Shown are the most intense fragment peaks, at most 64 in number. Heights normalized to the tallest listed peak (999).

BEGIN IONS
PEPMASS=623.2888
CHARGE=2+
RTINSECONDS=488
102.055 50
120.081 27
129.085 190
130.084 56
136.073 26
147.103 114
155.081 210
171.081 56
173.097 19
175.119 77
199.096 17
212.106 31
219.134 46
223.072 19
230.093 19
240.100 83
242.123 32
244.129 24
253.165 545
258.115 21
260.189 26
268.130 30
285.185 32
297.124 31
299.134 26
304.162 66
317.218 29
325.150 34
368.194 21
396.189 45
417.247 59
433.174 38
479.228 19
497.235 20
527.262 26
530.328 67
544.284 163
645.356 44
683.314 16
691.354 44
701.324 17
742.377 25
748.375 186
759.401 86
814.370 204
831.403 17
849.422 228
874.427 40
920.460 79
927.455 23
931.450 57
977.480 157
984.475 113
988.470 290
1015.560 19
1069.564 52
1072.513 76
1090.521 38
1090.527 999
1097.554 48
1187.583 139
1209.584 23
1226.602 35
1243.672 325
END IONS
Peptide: EQGGDNDLIER - 0.99
Chemical formula: C49H80N16O22
Calculated mass: 1244.5633 Da
Bond coverage: 9 of 10
Precursor neutral mass: 1244.563 Da
Explained peaks: y1 +R 175.119 | y2 +E 304.162 | y3 +I 417.247 | y4 +L 530.328 | y5 +D 645.356 | y6 +N 759.401 | y7 +D 874.427 | y8 +G 931.450 | y9 +G 988.470 | y6-NH3 742.377 | b2-H2O 240.100 | a1 102.055

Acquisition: enzyme=trypsin.